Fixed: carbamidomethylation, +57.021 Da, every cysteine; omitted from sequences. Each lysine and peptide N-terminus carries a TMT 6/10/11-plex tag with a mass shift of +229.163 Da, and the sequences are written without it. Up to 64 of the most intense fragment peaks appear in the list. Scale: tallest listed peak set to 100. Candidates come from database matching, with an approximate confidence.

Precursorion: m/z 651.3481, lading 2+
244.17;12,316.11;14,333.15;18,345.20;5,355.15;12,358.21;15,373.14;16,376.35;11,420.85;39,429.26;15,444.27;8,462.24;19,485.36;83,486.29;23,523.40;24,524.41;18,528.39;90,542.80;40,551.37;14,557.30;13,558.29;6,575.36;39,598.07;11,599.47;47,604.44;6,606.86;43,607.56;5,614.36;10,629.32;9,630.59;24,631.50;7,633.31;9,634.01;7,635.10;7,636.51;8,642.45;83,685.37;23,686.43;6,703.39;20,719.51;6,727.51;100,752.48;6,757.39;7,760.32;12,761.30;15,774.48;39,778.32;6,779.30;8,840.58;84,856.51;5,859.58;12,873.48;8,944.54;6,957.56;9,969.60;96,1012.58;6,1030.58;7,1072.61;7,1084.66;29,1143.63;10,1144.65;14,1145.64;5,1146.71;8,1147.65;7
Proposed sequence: QAVAQLEDQA 99%
Formula: C52[13C]4H93N14[15N]O20 | Monoisotopic mass: 1300.6826 Da | Protein: Selenocysteine lyase (SCLY, Q96I15) | Position in protein: 436-445 | Observed mass: 1300.682 Da
Peak annotations: 333.15 [y3+] | 462.24 [y4+] | 575.36 [y5+] | 703.39 [y6+] | 774.48 [y7+] | 873.48 [y8+] | 944.54 [y9+] | 358.21 [b1+] | 429.26 [b2+] | 528.39 [b3+] | 599.47 [b4+] | 727.51 [b5+] | 840.58 [b6+] | 969.60 [b7+] | 1084.66 [b8+] | 316.11 [y3-NH3+] | 444.27 [y4-H2O+] | 557.30 [y5-H2O+] | 685.37 [y6-H2O+] | 757.39 [y7-NH3+] | 856.51 [y8-NH3+] | 642.45 [precursor-H2O++]

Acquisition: The biological material was derived from Homo sapiens. Sample details: run type: fraction series; strain: Jurkat; material: cells; health: T-cell acute lymphoblastic leukemia cell line; time: 4 hours; tmt channels: vehicle (DMSO) x3, ALV1 1 µM, ALV2 1 µM; fraction: 16. The digestion used trypsin. Instrument: Orbitrap Fusion Lumos (fragmentation by CID). Fragment masses are of low resolution, good to about 0.5 m/z.